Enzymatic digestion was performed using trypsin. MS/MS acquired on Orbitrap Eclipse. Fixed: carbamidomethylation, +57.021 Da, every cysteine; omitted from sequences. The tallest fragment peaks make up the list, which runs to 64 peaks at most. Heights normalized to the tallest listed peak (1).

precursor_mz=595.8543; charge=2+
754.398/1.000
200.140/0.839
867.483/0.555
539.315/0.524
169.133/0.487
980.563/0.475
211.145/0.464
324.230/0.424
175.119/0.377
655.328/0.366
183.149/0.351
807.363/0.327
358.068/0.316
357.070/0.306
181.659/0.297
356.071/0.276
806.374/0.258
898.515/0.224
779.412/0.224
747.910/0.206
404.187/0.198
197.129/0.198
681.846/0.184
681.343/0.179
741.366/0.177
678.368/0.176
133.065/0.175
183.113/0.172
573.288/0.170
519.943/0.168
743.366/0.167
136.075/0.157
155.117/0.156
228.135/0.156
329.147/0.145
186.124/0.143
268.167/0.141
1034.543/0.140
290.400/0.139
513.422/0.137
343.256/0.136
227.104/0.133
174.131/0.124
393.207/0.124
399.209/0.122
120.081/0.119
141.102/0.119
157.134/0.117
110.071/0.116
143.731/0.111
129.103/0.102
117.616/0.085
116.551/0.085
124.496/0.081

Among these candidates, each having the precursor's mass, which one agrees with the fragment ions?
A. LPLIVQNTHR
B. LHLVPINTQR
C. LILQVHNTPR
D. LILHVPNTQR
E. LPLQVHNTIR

(A)
Matching b and y ions: 8 for A, 2 for B, 2 for C, 2 for D and 6 for E.

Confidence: 0.99
Identified fragments:
y6 754.398
y7 867.483
y9++ 539.315
y8 980.563
b2 211.145
b3 324.230
y1 175.119
y5 655.328
a2 183.149
immonium H 110.071